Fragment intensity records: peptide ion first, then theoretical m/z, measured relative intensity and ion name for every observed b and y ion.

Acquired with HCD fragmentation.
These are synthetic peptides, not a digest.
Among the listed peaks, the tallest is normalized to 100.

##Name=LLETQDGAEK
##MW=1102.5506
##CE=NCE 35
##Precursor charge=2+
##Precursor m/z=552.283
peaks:
[147.113:13.2] "y1"
[227.175:49.3] "b2"
[276.155:10.3] "y2"
[347.193:9.6] "y3"
[356.218:4.5] "b3"
[404.214:47.4] "y4"
[457.266:1.6] "b4"
[495.741:2.0] "y9^2"
[519.241:66.7] "y5"
[647.299:12.0] "y6"
[748.347:55.7] "y7"
[757.373:2.0] "b7"
[877.390:100.0] "y8"
[990.474:24.6] "y9"

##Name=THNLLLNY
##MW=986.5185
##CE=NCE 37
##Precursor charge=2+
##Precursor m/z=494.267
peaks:
[182.081:45.2] "y1"
[233.624:0.3] "b4^2"
[239.114:74.6] "b2"
[290.166:0.9] "b5^2"
[296.124:12.8] "y2"
[353.157:75.8] "b3"
[409.208:0.5] "y3"
[466.241:100.0] "b4"
[579.325:40.9] "b5"
[692.409:5.8] "b6"
[806.452:1.0] "b7"

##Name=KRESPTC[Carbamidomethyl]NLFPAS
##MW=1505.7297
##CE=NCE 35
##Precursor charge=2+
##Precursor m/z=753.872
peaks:
[106.050:1.1] "y1"
[177.087:5.1] "y2"
[274.140:100.0] "y3"
[285.203:1.9] "b2"
[350.193:0.9] "b6^2"
[414.246:2.6] "b3"
[421.208:15.1] "y4"
[430.208:4.3] "b7^2"
[487.230:27.7] "b8^2"
[501.278:4.6] "b4"
[543.772:25.5] "b9^2"
[598.331:1.2] "b5"
[617.306:9.1] "b10^2"
[665.832:1.9] "b11^2"
[699.378:3.2] "b6"
[701.351:1.7] "b12^2"
[859.409:1.7] "b7"
[973.452:12.4] "b8"
[1006.466:0.6] "y9"
[1086.536:13.5] "b9"
[1233.604:29.6] "b10"

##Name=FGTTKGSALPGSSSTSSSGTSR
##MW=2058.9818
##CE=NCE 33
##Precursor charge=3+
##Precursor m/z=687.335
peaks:
[175.119:20.5] "y1"
[420.220:14.5] "y4"
[507.252:23.6] "y5"
[594.284:50.0] "y6"
[599.271:88.0] "y13^2"
[681.316:64.9] "y7"
[750.378:39.2] "b8"
[782.364:54.3] "y8"
[863.462:100.0] "b9"
[869.396:50.1] "y9"
[956.428:49.2] "y10"
[1043.460:15.9] "y11"
[1100.481:29.0] "y12"
[1197.534:18.4] "y13"

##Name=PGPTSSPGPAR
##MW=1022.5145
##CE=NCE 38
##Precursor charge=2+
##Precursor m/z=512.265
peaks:
[155.081:53.6] "b2"
[175.119:46.1] "y1"
[400.230:7.2] "y4"
[435.227:37.1] "y9^2"
[440.214:30.8] "b5"
[497.283:100.0] "y5"
[584.315:55.8] "y6"
[671.347:70.7] "y7"
[772.395:50.4] "y8"
[869.448:33.0] "y9"
[926.469:82.7] "y10"

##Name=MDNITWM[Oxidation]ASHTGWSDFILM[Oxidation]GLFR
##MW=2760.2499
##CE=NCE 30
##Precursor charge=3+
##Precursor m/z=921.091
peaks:
[175.119:12.5] "y1"
[247.075:46.8] "b2"
[322.187:8.2] "y2"
[361.118:100.0] "b3"
[474.202:10.2] "b4"
[492.293:40.9] "y4"
[575.249:6.8] "b5"
[639.328:31.3] "y5"
[752.412:47.4] "y6"
[865.496:21.7] "y7"
[1000.971:10.6] "y17^2"
[1012.565:11.2] "y8"
[1061.972:8.9] "b18^2"
[1094.011:9.2] "y18^2"
[1127.592:10.5] "y9"
[1144.535:33.1] "y19^2"
[1214.624:25.3] "y10"
[1457.725:10.4] "y12"